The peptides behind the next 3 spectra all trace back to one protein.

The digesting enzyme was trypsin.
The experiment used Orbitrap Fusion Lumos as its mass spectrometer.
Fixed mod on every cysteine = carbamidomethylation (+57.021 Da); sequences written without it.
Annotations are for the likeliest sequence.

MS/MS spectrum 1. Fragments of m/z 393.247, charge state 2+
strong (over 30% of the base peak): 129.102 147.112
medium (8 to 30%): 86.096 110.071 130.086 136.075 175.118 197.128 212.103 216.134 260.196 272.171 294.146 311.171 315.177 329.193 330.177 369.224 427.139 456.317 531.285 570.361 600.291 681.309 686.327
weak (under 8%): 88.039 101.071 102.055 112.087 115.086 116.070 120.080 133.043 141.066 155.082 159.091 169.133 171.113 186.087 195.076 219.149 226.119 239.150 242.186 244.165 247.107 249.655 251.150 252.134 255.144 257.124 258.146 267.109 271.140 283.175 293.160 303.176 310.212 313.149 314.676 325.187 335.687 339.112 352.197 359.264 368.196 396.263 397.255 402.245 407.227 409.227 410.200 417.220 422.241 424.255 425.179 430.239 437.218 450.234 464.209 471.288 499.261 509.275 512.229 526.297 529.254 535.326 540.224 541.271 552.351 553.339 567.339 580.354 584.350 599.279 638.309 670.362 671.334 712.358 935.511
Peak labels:
147.112: y(1)
260.196: y(2)
359.264: y(3)
456.317: y(4)
570.361: y(5)
216.134: b(2)
330.177: b(3)
526.297: b(5)
129.102: y(1)-H2O
130.086: y(1)-NH3
242.186: y(2)-H2O
313.149: b(3)-NH3
410.200: b(4)-NH3
509.275: b(5)-NH3
310.212: int PVI
311.171: int NPV
424.255: int NPVI
86.096: imm(L/I)
Rank 1: SKNPVIK (confident)

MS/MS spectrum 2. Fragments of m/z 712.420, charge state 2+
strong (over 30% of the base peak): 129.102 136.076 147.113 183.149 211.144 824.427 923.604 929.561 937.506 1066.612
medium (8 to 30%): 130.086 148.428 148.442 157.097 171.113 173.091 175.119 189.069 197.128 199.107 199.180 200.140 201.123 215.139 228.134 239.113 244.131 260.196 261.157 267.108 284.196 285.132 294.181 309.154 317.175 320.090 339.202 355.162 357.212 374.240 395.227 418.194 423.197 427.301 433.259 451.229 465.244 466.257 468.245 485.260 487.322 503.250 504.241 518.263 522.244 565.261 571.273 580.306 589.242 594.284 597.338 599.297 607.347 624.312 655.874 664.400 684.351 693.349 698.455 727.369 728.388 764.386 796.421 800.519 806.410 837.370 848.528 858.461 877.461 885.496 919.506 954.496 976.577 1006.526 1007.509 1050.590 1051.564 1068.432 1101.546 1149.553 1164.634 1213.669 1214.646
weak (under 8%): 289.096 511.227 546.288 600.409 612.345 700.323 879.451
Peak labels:
147.113: y(1)
260.196: y(2)
374.240: y(3)
487.322: y(4)
600.409: y(5)
800.519: y(7)
929.561: y(8)
1066.612: y(9)
607.347: y(10)++
655.874: y(11)++
211.144: b(2)
624.312: b(5)
824.427: b(7)
937.506: b(8)
1050.590: b(9)
1164.634: b(10)
129.102: y(1)-H2O
130.086: y(1)-NH3
357.212: y(3)-NH3
806.410: b(7)-H2O
919.506: b(8)-H2O
183.149: a(2)
511.227: int PFHE
Rank 1: LPFHESLLLNLK (confident)

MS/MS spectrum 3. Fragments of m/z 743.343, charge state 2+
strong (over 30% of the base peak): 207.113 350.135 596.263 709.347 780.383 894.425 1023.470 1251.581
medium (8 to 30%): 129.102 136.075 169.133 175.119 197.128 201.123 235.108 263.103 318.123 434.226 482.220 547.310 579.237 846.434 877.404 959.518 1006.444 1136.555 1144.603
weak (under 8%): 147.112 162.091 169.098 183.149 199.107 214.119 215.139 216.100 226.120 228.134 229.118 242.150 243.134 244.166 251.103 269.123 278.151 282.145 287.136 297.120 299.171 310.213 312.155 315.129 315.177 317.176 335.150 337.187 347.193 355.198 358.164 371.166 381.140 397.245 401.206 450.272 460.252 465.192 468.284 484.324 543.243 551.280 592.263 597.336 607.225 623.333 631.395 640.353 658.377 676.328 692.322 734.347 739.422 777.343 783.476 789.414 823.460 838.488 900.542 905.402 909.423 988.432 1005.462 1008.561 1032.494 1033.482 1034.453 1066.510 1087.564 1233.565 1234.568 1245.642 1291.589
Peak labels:
175.119: y(1)
335.150: y(2)
482.220: y(3)
596.263: y(4)
709.347: y(5)
780.383: y(6)
894.425: y(7)
1023.470: y(8)
1136.555: y(9)
1251.581: y(10)
235.108: b(2)
350.135: b(3)
592.263: b(5)
777.343: b(7)
318.123: y(2)-NH3
465.192: y(3)-NH3
579.237: y(4)-NH3
692.322: y(5)-NH3
877.404: y(7)-NH3
1005.462: y(8)-H2O
1006.444: y(8)-NH3
1233.565: y(10)-H2O
207.113: a(2)
201.123: int DI-CO
215.139: int IE-CO
228.134: int IN
229.118: int DI
243.134: int IE
263.103: int FD
297.120: int ENA-H2O
299.171: int NAI
315.129: int ENA
358.164: int DIE
1234.568: y(10)-H2O 13C
Rank 1: SFDIENAINFCR (confident)

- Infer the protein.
  Tetratricopeptide repeat protein 29 (g.19467, A0A1B6EWT9, Cuerna arida).

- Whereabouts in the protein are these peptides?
  LPFHESLLLNLK (89-100), SKNPVIK (126-132), SFDIENAINFCR (284-295).

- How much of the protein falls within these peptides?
  31 of 578 amino acid residues (5%).